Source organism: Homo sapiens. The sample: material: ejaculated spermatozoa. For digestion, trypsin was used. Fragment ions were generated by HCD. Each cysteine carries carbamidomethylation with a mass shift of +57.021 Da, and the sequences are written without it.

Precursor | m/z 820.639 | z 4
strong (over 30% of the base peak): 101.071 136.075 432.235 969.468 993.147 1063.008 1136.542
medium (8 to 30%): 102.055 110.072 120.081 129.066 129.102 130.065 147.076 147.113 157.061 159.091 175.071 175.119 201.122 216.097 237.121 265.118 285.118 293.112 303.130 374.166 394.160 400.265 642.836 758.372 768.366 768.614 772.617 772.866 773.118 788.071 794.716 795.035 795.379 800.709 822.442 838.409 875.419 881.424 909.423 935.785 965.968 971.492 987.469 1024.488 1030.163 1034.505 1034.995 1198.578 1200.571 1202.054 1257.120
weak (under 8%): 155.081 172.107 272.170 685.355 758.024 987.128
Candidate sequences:
- SSQATYEIQFGHLQRPTHYNTSWDWAR - firm, 99%
Modified residues: none
Molecular formula: C147H207N43O44
Share of listed intensity explained: 66%
Bond coverage: 14 of 26
Protein match: Alpha-mannosidase 2C1 (MAN2C1, Q9NTJ4)
Protein positions: 821-847
Organism: Homo sapiens
Neutral mass: 3278.527 Da
Order not shown by the fragments: Q14-D24, W25-A26
Labelled peaks:
| m/z | ion |
|---|---|
| 175.119 | y1 |
| 432.235 | y3 |
| 909.423 | y14(2+) |
| 965.968 | y15(2+) |
| 1034.505 | y16(2+) |
| 1063.008 | y17(2+) |
| 1136.542 | y18(2+) |
| 758.024 | y18(3+) |
| 1200.571 | y19(2+) |
| 800.709 | y19(3+) |
| 1257.120 | y20(2+) |
| 838.409 | y20(3+) |
| 881.424 | y21(3+) |
| 935.785 | y22(3+) |
| 969.468 | y23(3+) |
| 993.147 | y24(3+) |
| 175.071 | b2 |
| 303.130 | b3 |
| 374.166 | b4 |
| 157.061 | b2-H2O |
| 285.118 | b3-H2O |
| 147.076 | a2 |
| 216.097 | internal SQ |
| 237.121 | internal TY-CO |
| 265.118 | internal TY |
| 293.112 | internal YE |
| 394.160 | internal TYE |
| 101.071 | imm Q |
| 102.055 | imm E |
| 110.072 | imm H |
| 120.081 | imm F |
| 136.075 | imm Y |
| 159.091 | imm W |